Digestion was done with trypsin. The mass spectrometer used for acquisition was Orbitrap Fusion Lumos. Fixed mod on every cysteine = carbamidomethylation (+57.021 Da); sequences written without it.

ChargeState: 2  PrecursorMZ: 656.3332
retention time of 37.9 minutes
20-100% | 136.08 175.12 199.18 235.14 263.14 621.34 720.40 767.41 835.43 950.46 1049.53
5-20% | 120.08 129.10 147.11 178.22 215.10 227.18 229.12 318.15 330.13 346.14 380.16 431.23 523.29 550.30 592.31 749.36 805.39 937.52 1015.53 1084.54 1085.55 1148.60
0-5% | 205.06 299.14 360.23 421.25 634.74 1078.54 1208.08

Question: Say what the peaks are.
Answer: 175.12 is y1, 550.30 is y4, 621.34 is y5, 720.40 is y6, 835.43 is y7, 950.46 is y8, 1049.53 is y9, 1148.60 is y10, 263.14 is b2, 235.14 is a2, 215.10 is internal VD, 229.12 is internal ID, 330.13 is internal VDD, 120.08 is immonium F, 136.08 is immonium Y

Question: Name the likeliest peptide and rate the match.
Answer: YVVDDVAFIDR
Estimated confidence: 99%
Could also be: nothing close

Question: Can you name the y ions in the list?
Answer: y1, y4, y5, y6, y7, y8, y9 and y10.

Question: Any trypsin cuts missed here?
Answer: Count: 0.

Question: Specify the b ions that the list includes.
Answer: b2.

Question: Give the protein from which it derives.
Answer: Aminopeptidase N (Fjoh_2928, A5FFR3), residues 272 to 282.